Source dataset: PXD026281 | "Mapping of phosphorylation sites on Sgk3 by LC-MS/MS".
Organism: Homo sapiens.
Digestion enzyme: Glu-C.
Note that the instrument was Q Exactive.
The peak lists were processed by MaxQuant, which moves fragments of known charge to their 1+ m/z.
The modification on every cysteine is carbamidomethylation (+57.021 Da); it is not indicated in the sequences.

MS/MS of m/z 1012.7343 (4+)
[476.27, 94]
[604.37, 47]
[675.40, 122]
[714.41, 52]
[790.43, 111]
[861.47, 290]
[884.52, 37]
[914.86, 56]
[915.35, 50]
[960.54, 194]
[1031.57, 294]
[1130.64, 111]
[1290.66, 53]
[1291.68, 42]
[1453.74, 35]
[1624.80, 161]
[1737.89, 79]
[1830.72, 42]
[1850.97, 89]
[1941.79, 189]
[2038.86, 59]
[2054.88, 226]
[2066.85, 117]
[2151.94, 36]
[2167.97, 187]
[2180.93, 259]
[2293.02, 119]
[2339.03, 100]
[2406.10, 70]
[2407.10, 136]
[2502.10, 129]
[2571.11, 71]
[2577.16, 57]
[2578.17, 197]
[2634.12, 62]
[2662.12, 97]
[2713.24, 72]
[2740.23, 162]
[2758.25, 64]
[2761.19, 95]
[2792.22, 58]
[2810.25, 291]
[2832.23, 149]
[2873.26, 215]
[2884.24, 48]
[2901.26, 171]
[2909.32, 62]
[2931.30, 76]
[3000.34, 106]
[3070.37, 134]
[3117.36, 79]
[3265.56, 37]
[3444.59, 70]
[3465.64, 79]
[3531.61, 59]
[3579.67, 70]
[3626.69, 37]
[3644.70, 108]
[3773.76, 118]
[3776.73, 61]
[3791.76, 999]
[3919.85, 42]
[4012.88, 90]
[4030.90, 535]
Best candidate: QKPDDAQYYCQRAYCHILLGNYCVAVADAKKSLE - confident
Modified residues: only the fixed ones; Calculated monoisotopic mass: 4046.9077 Da; Error: +0.1 ppm; Share of listed intensity explained: 56%; Bonds covered: 17 of 33; Source protein: Protein SGT1 homolog (SUGT1, Q9Y2Z0); Taxon: Homo sapiens; Precursor neutral mass: 4046.908 Da
Peak identities:
[476.27, 94] y4
[604.37, 47] y5
[675.40, 122] y6
[714.41, 52] unknown
[790.43, 111] y7
[861.47, 290] y8
[884.52, 37] unknown
[914.86, 56] unknown
[915.35, 50] unknown
[960.54, 194] y9
[1031.57, 294] y10
[1130.64, 111] y11
[1290.66, 53] unknown
[1291.68, 42] unknown
[1453.74, 35] y13
[1624.80, 161] y15
[1737.89, 79] y16
[1830.72, 42] unknown
[1850.97, 89] y17
[1941.79, 189] unknown
[2038.86, 59] unknown
[2054.88, 226] unknown
[2066.85, 117] b16-18
[2151.94, 36] unknown
[2167.97, 187] unknown
[2180.93, 259] b17-17
[2293.02, 119] b18-18
[2339.03, 100] unknown
[2406.10, 70] b19-18
[2407.10, 136] b19-17
[2502.10, 129] unknown
[2571.11, 71] unknown
[2577.16, 57] b21-18
[2578.17, 197] b21-17
[2634.12, 62] unknown
[2662.12, 97] unknown
[2713.24, 72] unknown
[2740.23, 162] b22-18
[2758.25, 64] b22
[2761.19, 95] unknown
[2792.22, 58] unknown
[2810.25, 291] unknown
[2832.23, 149] unknown
[2873.26, 215] unknown
[2884.24, 48] unknown
[2901.26, 171] b23-17
[2909.32, 62] unknown
[2931.30, 76] unknown
[3000.34, 106] b24-17
[3070.37, 134] b25-18
[3117.36, 79] unknown
[3265.56, 37] y27
[3444.59, 70] b29
[3465.64, 79] unknown
[3531.61, 59] unknown
[3579.67, 70] y30
[3626.69, 37] unknown
[3644.70, 108] unknown
[3773.76, 118] y32-18
[3776.73, 61] unknown
[3791.76, 999] y32
[3919.85, 42] y33
[4012.88, 90] unknown
[4030.90, 535] unknown